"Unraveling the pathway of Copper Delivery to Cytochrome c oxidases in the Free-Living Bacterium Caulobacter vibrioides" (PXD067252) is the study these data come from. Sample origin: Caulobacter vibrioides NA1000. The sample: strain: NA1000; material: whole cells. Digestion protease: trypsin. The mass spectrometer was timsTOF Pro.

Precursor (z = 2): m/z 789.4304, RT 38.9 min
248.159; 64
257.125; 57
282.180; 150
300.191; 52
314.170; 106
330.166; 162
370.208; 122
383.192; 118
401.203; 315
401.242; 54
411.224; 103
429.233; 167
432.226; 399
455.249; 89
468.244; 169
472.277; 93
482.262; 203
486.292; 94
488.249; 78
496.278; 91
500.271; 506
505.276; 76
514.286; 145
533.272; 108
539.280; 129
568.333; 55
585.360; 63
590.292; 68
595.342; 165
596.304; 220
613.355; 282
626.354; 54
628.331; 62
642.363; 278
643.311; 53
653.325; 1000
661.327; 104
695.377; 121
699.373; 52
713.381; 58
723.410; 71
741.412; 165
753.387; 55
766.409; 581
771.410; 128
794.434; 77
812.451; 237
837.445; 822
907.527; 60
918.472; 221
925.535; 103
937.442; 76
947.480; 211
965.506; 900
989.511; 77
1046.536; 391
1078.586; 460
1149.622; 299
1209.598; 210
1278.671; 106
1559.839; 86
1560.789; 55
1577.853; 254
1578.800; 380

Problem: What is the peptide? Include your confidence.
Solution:
* VSLEAIQALGGAGYTK, probability 99%

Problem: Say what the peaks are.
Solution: y2 = 248.159; b3-H2O = 282.180; b3 = 300.191; int LEA = 314.170; int SLE = 330.166; int QALG = 370.208; int SLEA = 401.203; a4 = 401.242; y3 = 411.224; b4 = 429.233; y4 = 468.244; a5 = 472.277; b5-H2O = 482.262; b5 = 500.271; y5 = 539.280; a6 = 585.360; b6-H2O = 595.342; y6 = 596.304; b6 = 613.355; y7 = 653.325; b7-H2O = 723.410; b7 = 741.412; y8 = 766.409; b8-H2O = 794.434; b8 = 812.451; y9 = 837.445; b9-H2O = 907.527; b9 = 925.535; y10 = 965.506; y11 = 1078.586; y12 = 1149.622; y13 = 1278.671; parent = 1577.853

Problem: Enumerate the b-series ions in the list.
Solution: b3, b4, b5, b6, b7, b8 and b9.

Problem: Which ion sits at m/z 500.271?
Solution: The ion observed at m/z 500.271 is b5. It represents the first 5 residues (VSLEA), charge 1+.

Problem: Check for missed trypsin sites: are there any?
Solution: None.

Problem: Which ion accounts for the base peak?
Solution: At m/z 653.325: y7, corresponding to the last 7 residues (GGAGYTK), charge 1+.